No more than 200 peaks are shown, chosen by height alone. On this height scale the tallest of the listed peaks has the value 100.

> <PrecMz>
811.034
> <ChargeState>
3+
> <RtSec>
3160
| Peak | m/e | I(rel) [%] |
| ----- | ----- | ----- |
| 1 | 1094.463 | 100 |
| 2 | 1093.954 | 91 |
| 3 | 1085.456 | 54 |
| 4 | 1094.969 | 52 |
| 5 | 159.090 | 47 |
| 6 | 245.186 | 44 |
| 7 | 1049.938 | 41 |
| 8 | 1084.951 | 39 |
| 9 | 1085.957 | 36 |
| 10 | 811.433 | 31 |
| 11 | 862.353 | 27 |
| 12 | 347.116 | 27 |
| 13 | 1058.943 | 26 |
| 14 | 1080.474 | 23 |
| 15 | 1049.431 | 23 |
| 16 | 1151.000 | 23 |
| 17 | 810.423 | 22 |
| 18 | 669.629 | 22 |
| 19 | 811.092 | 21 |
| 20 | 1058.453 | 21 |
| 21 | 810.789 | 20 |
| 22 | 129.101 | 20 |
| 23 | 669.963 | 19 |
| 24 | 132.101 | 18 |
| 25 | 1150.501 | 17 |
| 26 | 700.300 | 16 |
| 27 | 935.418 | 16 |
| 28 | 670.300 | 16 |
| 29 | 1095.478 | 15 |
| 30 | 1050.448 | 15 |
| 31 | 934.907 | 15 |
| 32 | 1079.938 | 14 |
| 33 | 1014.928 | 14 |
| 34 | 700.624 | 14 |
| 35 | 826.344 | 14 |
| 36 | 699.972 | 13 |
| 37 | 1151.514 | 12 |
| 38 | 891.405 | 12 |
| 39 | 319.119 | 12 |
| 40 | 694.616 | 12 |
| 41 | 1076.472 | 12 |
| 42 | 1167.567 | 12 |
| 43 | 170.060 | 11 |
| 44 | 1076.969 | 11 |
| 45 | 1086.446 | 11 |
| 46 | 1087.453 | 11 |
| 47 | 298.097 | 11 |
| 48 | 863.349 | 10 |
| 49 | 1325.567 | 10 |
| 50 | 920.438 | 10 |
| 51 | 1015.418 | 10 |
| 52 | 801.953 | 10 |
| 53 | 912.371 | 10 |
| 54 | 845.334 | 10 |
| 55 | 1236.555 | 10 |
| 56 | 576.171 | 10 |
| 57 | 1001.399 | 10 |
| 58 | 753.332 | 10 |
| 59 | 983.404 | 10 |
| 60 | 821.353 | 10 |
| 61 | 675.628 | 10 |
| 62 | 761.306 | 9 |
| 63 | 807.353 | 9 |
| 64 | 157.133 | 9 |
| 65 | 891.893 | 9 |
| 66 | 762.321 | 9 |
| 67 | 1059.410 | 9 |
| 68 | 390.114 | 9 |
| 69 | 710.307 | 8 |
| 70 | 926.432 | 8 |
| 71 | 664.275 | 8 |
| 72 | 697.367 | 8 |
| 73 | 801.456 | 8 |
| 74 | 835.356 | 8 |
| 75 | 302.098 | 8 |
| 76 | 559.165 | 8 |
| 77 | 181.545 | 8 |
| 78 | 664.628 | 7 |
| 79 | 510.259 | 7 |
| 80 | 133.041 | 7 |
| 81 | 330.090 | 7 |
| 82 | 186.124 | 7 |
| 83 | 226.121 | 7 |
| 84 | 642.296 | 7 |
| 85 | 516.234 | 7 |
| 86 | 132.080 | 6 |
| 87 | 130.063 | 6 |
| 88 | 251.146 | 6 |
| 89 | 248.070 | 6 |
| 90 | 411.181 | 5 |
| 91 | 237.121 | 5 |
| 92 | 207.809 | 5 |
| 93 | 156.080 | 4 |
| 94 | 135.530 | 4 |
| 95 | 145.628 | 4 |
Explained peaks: 132.101 y1 | 133.041 immonium C(cam) | 159.090 immonium W | 186.124 GK internal | 245.186 y2 | 248.070 SC(+57.02) internal | 298.097 C(+57.02)H internal | 319.119 a2 | 347.116 b2 | 411.181 C(+57.02)HL internal | 559.165 b4-NH3 | 761.306 b6 | 826.344 b15-NH3 2+ | 845.334 b7-NH3 | 862.353 b7 | 863.349 b7 M+1 | 891.405 b16 2+ | 934.907 b17 2+ | 1014.928 b18 2+ | 1049.431 b19-H2O 2+ | 1049.938 b19-NH3 2+ | 1050.448 b19-NH3 2+ M+1 | 1058.453 b19 2+ | 1084.951 b20-H2O 2+ | 1085.456 b20-H2O 2+ M+1 | 1085.957 b20-H2O 2+ M+2 | 1093.954 b20 2+ | 1094.463 b20 2+ M+1 | 1094.969 b20 2+ M+2 | 1095.478 b20 2+ M+3 | 1150.501 b21 2+ | 1151.000 b21 2+ M+1
Interpretation: WC(+57.02)NDGKTPGAVNAC(+57.02)HLSC(+57.02)SALL
Est. probability: 90%
Chemical formula: C101H159N31O33S3 | Calculated mass: 2430.0879 Da | Taxon: Homo sapiens | Order taken from the database: W1-C2, N3-K6, P8-L16

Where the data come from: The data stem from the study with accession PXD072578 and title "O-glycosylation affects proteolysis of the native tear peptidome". The sample is from Homo sapiens. Sample details: material: tear fluid; extract: endogenous peptides (10 kDa filtrate). The peptides went into the measurement without being digested by a protease. Fragmentation by HCD; spectra measured on Orbitrap Eclipse.